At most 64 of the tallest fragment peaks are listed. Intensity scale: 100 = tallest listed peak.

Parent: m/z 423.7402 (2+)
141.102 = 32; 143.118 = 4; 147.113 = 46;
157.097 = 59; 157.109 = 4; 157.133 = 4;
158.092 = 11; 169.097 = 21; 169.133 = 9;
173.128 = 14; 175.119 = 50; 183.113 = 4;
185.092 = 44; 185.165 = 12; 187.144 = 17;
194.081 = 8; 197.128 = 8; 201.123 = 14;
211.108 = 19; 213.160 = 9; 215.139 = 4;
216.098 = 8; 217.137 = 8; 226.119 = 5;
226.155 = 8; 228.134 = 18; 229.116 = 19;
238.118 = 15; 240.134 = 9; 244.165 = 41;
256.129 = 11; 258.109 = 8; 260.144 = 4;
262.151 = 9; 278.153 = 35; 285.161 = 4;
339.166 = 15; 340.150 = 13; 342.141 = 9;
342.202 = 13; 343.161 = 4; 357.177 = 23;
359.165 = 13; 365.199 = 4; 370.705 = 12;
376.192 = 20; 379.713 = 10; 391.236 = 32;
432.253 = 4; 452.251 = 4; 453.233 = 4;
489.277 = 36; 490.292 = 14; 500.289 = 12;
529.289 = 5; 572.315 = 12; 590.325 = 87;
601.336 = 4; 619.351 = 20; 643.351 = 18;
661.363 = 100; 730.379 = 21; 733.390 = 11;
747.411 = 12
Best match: VQEVLMK (near certain, 99%)
PTMs: none
Molecular formula: C37H67N9O11S
Theoretical neutral mass: 845.4681 Da
Backbone bonds with an ion: 6 of 6
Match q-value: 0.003
From protein: Hypoxia up-regulated protein 1 (HYOU1, A0A9L0R567)
Observed mass: 845.466 Da
Stretches of unproven order: none
Explained peaks: 147.113 y1, 211.108 b2-NH3, 228.134 b2, 260.144 y2-H2O, 278.153 y2, 339.166 b3-H2O, 340.150 b3-NH3, 342.202 int. EVL, 357.177 b3, 365.199 y6-H2O(2+), 391.236 y3, 601.336 y5-H2O, 619.351 y5, 730.379 y6-NH3, 747.411 y6

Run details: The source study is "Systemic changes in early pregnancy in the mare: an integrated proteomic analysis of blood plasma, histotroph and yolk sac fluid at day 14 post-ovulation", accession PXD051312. Taxonomy: Equus caballus. Plasma lysed in Na2CO3 with inhibitors, sonicated, urea/thiourea denatured, reduced (DTT), alkylated (iodoacetamide), Lys-C/trypsin digested, lipids precipitated with formic acid, desalted; processed in batches of 12; LC-MS/MS on Orbitrap (Exactive Plus / Exploris 480). Peptides were generated by digestion with trypsin. How were the ions fragmented? By HCD.